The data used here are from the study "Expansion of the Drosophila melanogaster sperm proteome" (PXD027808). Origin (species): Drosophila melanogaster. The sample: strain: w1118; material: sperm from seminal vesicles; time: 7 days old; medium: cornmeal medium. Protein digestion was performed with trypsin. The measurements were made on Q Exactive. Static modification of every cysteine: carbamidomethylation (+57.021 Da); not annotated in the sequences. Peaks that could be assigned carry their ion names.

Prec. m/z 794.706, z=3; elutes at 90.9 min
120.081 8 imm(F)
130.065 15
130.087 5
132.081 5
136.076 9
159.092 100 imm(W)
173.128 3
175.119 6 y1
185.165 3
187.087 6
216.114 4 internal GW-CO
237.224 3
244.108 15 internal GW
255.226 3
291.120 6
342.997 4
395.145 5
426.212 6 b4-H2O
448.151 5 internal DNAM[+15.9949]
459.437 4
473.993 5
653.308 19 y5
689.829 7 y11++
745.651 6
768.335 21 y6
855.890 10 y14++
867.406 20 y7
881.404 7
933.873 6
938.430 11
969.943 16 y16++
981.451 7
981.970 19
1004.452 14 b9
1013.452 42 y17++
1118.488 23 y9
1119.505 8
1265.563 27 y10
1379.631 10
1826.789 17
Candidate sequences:
#1 IGWSLDNAM[+15.9949]IFNHVDAFMER, probability 99%
Formula: C106H156N28O31S2
Monoisotopic mass: 2381.0933 Da
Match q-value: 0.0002